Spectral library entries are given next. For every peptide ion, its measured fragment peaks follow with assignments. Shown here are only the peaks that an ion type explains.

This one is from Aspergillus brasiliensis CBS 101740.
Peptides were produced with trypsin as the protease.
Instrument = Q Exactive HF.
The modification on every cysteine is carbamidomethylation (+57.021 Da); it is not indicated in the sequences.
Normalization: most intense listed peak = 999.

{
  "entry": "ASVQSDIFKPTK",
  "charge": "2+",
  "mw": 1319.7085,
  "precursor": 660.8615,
  "x": [101.071, 129.102, 147.113, 159.076, 228.135, 240.133, 248.160, 276.172, 316.148, 345.211, 473.310, 523.287, 523.779, 620.378, 848.474, 935.523, 1046.540, 1063.567],
  "RelativeIntensity": [404, 636, 290, 381, 280, 460, 181, 219, 344, 999, 260, 195, 407, 356, 176, 926, 258, 410],
  "annotation": ["imm. Q", "y1-H2O", "y1", "b2", "int. VQ", "b3-H2O", "y2", "int. FK", "int. SDI", "y3", "y4", "y9-H2O 2+", "y9-NH3 2+", "y5", "y7", "y8", "y9-NH3", "y9"]
}
Conf.: firm

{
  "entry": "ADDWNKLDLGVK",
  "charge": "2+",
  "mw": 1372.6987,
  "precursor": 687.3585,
  "x": [129.102, 130.086, 147.113, 159.078, 159.091, 187.071, 243.147, 246.180, 302.101, 303.202, 357.211, 416.286, 531.314, 536.805, 594.322, 626.391, 644.394, 772.490, 886.530, 958.424, 1072.611],
  "RelativeIntensity": [652, 442, 999, 168, 766, 239, 111, 190, 313, 375, 158, 886, 274, 251, 422, 119, 419, 280, 481, 265, 149],
  "annotation": ["y1-H2O", "y1-NH3", "y1", "a2", "imm. W", "b2", "int. NK", "y2", "b3", "y3", "int. KLD", "y4", "y5", "y9 2+", "y10 2+", "y6-H2O", "y6", "y7", "y8", "b8", "y9"]
}
Conf.: firm

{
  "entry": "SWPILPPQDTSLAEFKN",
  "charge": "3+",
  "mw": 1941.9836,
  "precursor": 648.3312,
  "x": [246.123, 261.157, 274.117, 323.170, 324.228, 371.171, 408.224, 421.280, 438.197, 537.267, 539.243, 673.833, 909.473, 1024.492, 1346.659],
  "RelativeIntensity": [999, 368, 736, 226, 380, 181, 274, 216, 412, 175, 150, 285, 138, 156, 324],
  "annotation": ["a2", "y2", "b2", "int. PPQ", "int. PIL", "b3", "y3", "int. PILP", "int. PPQD", "y4", "int. PPQDT", "y12 2+", "y8", "y9", "y12"]
}
Conf.: firm